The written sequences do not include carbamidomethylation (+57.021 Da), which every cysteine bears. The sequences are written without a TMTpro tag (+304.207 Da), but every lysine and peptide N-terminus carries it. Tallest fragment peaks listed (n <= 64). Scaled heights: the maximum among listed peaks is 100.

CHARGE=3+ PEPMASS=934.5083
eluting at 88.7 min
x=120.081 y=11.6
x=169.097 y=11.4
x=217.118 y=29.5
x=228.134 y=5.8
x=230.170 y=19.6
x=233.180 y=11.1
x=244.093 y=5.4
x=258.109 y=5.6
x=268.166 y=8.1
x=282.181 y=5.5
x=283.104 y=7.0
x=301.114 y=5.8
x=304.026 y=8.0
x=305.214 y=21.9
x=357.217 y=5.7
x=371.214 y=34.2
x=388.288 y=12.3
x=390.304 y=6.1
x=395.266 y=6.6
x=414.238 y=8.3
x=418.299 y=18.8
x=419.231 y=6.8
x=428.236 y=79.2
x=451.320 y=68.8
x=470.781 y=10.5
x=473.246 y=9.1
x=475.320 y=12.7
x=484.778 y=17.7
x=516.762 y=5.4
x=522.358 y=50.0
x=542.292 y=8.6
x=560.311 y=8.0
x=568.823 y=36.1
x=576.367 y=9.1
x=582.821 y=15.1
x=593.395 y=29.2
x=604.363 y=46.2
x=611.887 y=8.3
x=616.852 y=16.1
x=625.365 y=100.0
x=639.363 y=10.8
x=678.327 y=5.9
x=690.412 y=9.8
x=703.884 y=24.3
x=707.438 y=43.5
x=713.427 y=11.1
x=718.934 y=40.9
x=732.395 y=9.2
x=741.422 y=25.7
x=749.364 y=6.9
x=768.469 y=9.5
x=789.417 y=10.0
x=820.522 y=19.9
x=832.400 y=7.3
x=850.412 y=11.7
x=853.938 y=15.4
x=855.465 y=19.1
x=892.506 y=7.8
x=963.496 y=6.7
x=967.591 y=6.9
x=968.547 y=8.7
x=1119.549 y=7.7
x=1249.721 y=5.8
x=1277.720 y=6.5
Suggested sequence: LGEHNID[-18.0106]VLEGNEQFINAAK - more likely than not
Measured neutral mass: 2800.503 Da
What each peak is:
y1+ +K	451.320
y2+ +A	522.358
y3+ +A	593.395
y4+ +N	707.438
y5+ +I	820.522
y6+ +F	967.591
b1+ +L	418.299
b2+ +G	475.320
b3+ +E	604.363
b4+ +H	741.422
b4++	371.214
b5+ +N	855.465
b5++	428.236
b6+ +I	968.547
b6++	484.778
b8++ +D[-18.0106]V	582.821
b9+ +L	1277.720
b9++	639.363
b10++ +E	703.884
b11++ +G	732.395
b12++ +N	789.417
b13++ +E	853.938
y4-NH3+	690.412
b5-H2O++	419.231
a1+	390.304
a3+	576.367
a4+	713.427
a9+	1249.721
internal-NI	228.134
internal-NE	244.093
internal-EQ	258.109
internal-EGN-H2O	283.104
internal-EGN	301.114
immonium F	120.081
tag ion	305.214

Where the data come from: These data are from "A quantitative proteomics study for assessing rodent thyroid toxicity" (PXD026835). organism=Rattus norvegicus. Recorded for this sample: strain: Wistar (RjHan:WI), male; material: liver; fraction: 1. Proteolysis was carried out with trypsin. Note that the data were acquired on Q Exactive HF with HCD fragmentation.